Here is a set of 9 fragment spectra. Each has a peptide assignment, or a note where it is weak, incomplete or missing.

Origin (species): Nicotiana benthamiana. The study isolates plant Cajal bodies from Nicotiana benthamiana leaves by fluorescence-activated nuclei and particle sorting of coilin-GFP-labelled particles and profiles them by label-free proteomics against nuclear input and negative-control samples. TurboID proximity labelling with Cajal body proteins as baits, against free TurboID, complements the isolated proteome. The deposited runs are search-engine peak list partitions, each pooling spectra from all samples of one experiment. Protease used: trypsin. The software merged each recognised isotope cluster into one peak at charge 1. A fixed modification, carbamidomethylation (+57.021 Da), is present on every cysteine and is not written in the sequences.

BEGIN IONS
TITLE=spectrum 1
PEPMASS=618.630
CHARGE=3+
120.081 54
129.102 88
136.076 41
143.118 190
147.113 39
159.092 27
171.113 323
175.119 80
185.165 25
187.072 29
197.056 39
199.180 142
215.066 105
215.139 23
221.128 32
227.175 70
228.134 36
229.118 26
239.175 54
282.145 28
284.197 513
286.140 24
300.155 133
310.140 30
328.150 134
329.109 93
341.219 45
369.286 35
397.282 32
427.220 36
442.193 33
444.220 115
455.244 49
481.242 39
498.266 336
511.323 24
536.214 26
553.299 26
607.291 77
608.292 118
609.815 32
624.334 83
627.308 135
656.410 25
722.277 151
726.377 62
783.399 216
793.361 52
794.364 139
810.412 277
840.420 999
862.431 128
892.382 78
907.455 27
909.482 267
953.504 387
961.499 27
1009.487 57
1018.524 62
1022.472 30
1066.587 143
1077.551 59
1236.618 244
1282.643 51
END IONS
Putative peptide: KIGFVSDDVGLDADNCK isolated at M+1 (highly likely, 85%); else another sequence or form (less likely, 15%)
Modified residues: only the fixed ones
Explained intensity: 9%
Bonds covered: 6 of 16
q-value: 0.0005
Fragment matches: 722.28 [y6], 862.43 [b8], 129.10 [y1-H2O], 892.38 [y8], 1018.52 [b10], 120.08 [immonium F], 147.11 [y1], 961.50 [b9], 536.21 [y4]

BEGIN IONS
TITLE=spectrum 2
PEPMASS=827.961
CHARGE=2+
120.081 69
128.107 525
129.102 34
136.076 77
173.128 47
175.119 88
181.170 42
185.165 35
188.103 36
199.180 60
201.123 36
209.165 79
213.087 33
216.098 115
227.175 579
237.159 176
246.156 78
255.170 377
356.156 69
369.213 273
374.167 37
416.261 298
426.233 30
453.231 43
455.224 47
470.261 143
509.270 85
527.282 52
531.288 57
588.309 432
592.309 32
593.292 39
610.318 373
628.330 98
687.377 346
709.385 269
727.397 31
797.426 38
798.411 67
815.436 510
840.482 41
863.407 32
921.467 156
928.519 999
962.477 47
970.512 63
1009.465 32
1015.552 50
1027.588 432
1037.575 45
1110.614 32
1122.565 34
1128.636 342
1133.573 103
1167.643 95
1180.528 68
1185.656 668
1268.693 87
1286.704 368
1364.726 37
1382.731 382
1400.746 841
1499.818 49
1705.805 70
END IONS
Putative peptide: (+42.01)-IVNTGTVLQVGDGIAR (highly likely, 85%); else another sequence or form (less likely, 15%)
Modified residues: acetylation on the N-terminus
Explained intensity: 87%
Bonds covered: 14 of 15
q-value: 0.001
Fragment matches: 928.52 [y9], 1400.75 [y14], 1185.66 [y12], 227.18 [a2], 128.11 [a1], 815.44 [y8], 588.31 [y6], 1027.59 [y10], 1382.73 [y14-H2O], 255.17 [b2], 610.32 [b6-H2O], 1286.70 [y13], 687.38 [y7], 1128.64 [y11], 416.26 [y4], 369.21 [b3], 709.39 [b7-H2O], 237.16 [b2-H2O], 470.26 [b4], 216.10 [int(NT)], 628.33 [b6], 1167.64 [y12-H2O], 175.12 [y1], 1268.69 [y13-H2O], 509.27 [b5-H2O], 246.16 [y2], 798.41 [y8-NH3], 531.29 [y5], 527.28 [b5], 1499.82 [y15], 173.13 [int(TV-CO)], 453.23 [b4-NH3], 840.48 [b8], 797.43 [y8-H2O], 374.17 [int(NTGT)], 188.10 [int(NT-CO)], 201.12 [int(TV)], 727.40 [b7]

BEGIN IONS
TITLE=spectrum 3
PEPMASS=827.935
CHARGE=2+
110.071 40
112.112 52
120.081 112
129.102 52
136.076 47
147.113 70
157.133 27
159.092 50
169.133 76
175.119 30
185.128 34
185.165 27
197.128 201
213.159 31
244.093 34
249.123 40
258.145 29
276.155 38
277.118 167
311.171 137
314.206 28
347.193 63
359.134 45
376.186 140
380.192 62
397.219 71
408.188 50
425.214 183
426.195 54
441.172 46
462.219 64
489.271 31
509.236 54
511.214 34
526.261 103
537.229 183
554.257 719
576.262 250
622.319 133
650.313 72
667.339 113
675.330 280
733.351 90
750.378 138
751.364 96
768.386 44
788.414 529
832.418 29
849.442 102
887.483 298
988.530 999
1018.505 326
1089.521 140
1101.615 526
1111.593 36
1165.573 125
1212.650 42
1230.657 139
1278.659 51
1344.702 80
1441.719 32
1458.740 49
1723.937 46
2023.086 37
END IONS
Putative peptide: (+26.02)-IGNNEITVLVNDAEK (more likely than not, 75%); else another sequence or form (less likely, 25%)
Fragment matches: 988.53 [y9], 554.26 [b5], 788.41 [y7], 1101.62 [y10], 887.48 [y8], 675.33 [y6], 576.26 [y5], 197.13 [b2], 537.23 [b5-NH3], 425.21 [b4], 1230.66 [y11], 750.38 [b7-H2O], 311.17 [b3], 667.34 [b6], 526.26 [a5], 849.44 [b8-H2O], 751.36 [b7-NH3], 1344.70 [y12], 169.13 [a2], 650.31 [b6-NH3], 397.22 [a4], 147.11 [y1], 462.22 [y4], 347.19 [y3], 129.10 [y1-H2O], 112.11 [a1], 408.19 [b4-NH3], 1458.74 [y13], 768.39 [b7], 1212.65 [y11-H2O], 276.16 [y2], 244.09 [int(NE)], 1441.72 [y13-NH3], 213.16 [int(VL)], 258.15 [y2-H2O], 314.21 [int(ITV)], 185.17 [int(VL-CO)]

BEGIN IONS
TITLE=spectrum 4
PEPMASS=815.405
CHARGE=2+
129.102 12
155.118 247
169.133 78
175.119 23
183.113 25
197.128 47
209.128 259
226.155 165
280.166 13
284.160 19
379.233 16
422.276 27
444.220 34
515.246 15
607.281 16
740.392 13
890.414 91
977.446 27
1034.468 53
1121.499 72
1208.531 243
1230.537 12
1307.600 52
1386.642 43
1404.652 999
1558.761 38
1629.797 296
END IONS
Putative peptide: (+26.02)-AKPVSSGSPWYGPDR (more likely than not, 70%); else another sequence or form (less likely, 30%)
Fragment matches: 1404.65 [y13], 1629.80 [precursor], 209.13 [b2-NH3], 1208.53 [y11], 226.16 [b2], 890.41 [y7], 169.13 [int(PV-CO)], 1121.50 [y10], 1034.47 [y9], 1307.60 [y12], 197.13 [int(PV)], 1386.64 [y13-H2O], 444.22 [y4], 977.45 [y8], 422.28 [b4], 175.12 [y1], 284.16 [int(PVS)], 607.28 [y5], 515.25 [int(PVSSGS)], 740.39 [b8]

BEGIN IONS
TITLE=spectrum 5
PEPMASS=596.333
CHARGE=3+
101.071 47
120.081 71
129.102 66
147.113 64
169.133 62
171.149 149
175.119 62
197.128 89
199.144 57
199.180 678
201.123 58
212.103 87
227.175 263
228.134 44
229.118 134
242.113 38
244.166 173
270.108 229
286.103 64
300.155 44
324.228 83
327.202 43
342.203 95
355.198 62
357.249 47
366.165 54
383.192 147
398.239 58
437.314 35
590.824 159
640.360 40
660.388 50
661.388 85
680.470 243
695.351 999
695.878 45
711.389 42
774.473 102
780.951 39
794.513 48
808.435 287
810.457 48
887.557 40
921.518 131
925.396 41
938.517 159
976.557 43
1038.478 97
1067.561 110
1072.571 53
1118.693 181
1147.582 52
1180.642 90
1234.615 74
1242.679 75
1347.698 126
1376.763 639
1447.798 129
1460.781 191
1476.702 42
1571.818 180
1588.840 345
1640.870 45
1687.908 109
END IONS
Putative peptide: VVQIIGPVLDVAFPPGK + a potassium ion in place of a proton (+37.956 Da) (site open) (highly likely, 90%)
Fragment matches: 1588.84 [y15], 1460.78 [y14], 1571.82 [y15-NH3], 171.15 [a2], 1347.70 [y13], 1687.91 [y16], 1242.68 [b12], 1234.62 [y12], 120.08 [immonium F], 129.10 [y1-H2O], 147.11 [y1], 398.24 [y4], 199.14 [b2], 1072.57 [b10], 101.07 [immonium Q], 1640.87 [b16], 327.20 [b3]

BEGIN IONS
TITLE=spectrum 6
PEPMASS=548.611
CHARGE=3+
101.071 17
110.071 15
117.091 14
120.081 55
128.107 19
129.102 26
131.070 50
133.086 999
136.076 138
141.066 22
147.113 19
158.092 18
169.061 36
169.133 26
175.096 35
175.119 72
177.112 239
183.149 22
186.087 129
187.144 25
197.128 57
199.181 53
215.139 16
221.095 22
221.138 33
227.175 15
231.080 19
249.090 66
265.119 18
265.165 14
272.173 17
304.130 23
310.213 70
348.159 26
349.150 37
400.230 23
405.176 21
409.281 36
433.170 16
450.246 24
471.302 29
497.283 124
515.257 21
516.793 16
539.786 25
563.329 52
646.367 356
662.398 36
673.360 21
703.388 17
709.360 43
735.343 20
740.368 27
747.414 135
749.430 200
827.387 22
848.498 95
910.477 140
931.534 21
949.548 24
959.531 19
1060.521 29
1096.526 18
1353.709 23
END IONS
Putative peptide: (+26.02)-VALVYGQM(+15.99)NEPPGAR (about even, 40%); else another sequence or form (about even, 60%)
Fragment matches: 136.08 [immonium Y], 497.28 [y5], 175.12 [y1], 310.21 [b3], 197.13 [b2], 409.28 [b4], 740.37 [y7], 169.13 [a2], 400.23 [y4], 158.09 [y1-NH3], 101.07 [immonium Q]

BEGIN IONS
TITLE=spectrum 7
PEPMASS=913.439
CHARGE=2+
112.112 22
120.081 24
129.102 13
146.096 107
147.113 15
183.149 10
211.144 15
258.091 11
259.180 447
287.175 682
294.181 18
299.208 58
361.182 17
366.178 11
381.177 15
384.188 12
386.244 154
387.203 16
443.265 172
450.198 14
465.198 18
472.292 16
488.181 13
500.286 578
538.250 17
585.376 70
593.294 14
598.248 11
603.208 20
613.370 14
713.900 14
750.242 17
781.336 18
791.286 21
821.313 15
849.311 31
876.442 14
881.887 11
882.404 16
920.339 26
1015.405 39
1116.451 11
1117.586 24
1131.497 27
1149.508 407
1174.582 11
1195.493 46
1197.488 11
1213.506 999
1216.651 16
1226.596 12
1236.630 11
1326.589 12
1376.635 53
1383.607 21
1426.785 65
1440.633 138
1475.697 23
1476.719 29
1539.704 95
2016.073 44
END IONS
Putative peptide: (+26.02)-IFVGGIPTSM(+15.99)NEDEFK (highly likely, 90%)
Modified residues: an acetaldehyde adduct on the N-terminus and oxidation on M10
Explained intensity: 85%
Bonds covered: 11 of 15
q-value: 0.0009
Fragment matches: 1213.51 [y10], 287.18 [b2], 500.29 [b5], 259.18 [a2], 1149.51 [y10-CH4SO], 443.27 [b4], 386.24 [b3], 1440.63 [y13], 1539.70 [y14], 585.38 [a6], 1376.64 [y13-CH4SO], 1195.49 [y10-H2O], 1015.41 [y8], 120.08 [immonium F], 1475.70 [y14-CH4SO], 112.11 [a1], 1383.61 [y12], 294.18 [y2], 781.34 [y6], 538.25 [y4], 472.29 [a5], 147.11 [y1], 211.14 [int(IP)], 613.37 [b6], 129.10 [y1-H2O], 1326.59 [y11], 1116.45 [y9], 598.25 [y10-H2O++], 183.15 [int(IP-CO)]

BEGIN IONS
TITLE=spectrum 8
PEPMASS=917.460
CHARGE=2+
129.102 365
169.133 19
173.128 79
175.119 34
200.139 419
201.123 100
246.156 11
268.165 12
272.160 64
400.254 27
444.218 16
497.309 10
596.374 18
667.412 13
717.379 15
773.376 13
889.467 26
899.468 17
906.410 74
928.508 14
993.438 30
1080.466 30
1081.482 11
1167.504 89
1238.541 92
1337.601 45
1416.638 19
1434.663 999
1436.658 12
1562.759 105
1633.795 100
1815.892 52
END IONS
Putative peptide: TVAKPVASSSPW(+15.99)YGPDR (more likely than not, 65%); else TVAKPVASSSP(+15.99)WYGPDR (less likely, 10%); else another sequence or form (less likely, 25%)
Fragment matches, taking the likeliest candidate: 1434.66 [y13], 200.14 [int(AK)], 1562.76 [y14], 201.12 [b2], 1633.80 [y15], 1238.54 [y11], 1167.50 [y10], 173.13 [a2], 906.41 [y7], 272.16 [b3], 1337.60 [y12], 175.12 [y1], 1080.47 [y9], 993.44 [y8], 400.25 [b4], 596.37 [b6], 444.22 [y4], 928.51 [b10], 773.38 [y14-NH3++], 667.41 [b7], 268.17 [int(PVA)], 497.31 [b5]

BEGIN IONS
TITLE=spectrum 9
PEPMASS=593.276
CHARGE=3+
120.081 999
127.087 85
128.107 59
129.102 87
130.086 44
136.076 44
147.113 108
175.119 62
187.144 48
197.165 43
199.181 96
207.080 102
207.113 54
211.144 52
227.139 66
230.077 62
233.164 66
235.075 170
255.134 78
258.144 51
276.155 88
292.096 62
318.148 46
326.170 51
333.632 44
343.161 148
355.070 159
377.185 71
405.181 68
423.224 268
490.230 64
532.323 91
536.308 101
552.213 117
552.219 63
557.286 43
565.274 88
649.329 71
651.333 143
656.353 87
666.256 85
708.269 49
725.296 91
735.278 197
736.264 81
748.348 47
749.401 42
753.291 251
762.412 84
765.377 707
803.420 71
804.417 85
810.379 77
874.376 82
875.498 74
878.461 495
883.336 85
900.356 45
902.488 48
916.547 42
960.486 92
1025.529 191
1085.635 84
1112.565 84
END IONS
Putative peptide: AM(+31.99)GIM(+15.99)NSFINDIFEK (highly likely, 90%)
Modified residues: dioxidation on M2 and oxidation on M5
Explained intensity: 70%
Bonds covered: 13 of 14
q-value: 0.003
Fragment matches: 120.08 [immonium F], 765.38 [y6], 878.46 [y7], 423.22 [y3], 753.29 [b7], 735.28 [b7-H2O], 1025.53 [y8], 235.08 [b2], 343.16 [int(IND)], 651.33 [y5], 552.21 [b5], 147.11 [y1], 207.08 [a2], 536.31 [y4], 725.30 [a7], 276.16 [y2], 129.10 [y1-H2O], 666.26 [b6], 883.34 [b8-NH3], 1112.57 [y9], 736.26 [b7-NH3], 377.19 [a4], 405.18 [b4], 490.23 [int(FIND)], 230.08 [int(ND)], 292.10 [b3], 326.17 [y5++], 258.14 [y2-H2O], 748.35 [y6-NH3], 318.15 [int(GIM(+15.99))], 900.36 [b8], 130.09 [y1-NH3]